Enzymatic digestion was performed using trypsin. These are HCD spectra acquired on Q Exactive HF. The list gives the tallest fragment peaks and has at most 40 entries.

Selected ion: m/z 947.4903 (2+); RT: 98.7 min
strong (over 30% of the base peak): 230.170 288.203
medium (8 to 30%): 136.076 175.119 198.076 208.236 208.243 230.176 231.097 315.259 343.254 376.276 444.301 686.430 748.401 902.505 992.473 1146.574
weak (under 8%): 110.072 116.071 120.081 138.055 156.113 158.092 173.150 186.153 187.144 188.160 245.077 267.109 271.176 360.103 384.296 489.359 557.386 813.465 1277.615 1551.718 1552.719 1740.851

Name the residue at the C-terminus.
R (arginine).

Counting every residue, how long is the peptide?
14 amino acid residues.

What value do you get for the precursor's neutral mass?
Subtract 1.00728 from the m/z and multiply the result by 2: 1892.966 Da.

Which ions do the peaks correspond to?
cleaved tag at 230.170, y(2) at 288.203, y(1) at 175.119, y(6) at 748.401, b(1) at 343.254, a(1) at 315.259, b(8) at 1146.574, b(2) at 444.301, b(4) at 686.430, internal ET at 231.097, y(8) at 992.473, b(6) at 902.505, y(1)-NH3 at 158.092, b(3) at 557.386, y(2)-NH3 at 271.176, internal DE at 245.077, y(13) isotope at 1552.719, y(13) at 1551.718, b(9) at 1277.615, internal DED at 360.103

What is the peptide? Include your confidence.
1. [+229.1629]-ITLETDEDMVTEIR (very strong)

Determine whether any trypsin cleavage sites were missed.
Missed cleavages: none.

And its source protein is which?
Splicing factor 3B subunit 3 (SF3B3, Q15393), residues 313 to 326.

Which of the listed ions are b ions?
b1, b2, b3, b4, b6, b8 and b9.

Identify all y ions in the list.
y1, y2, y6, y8 and y13.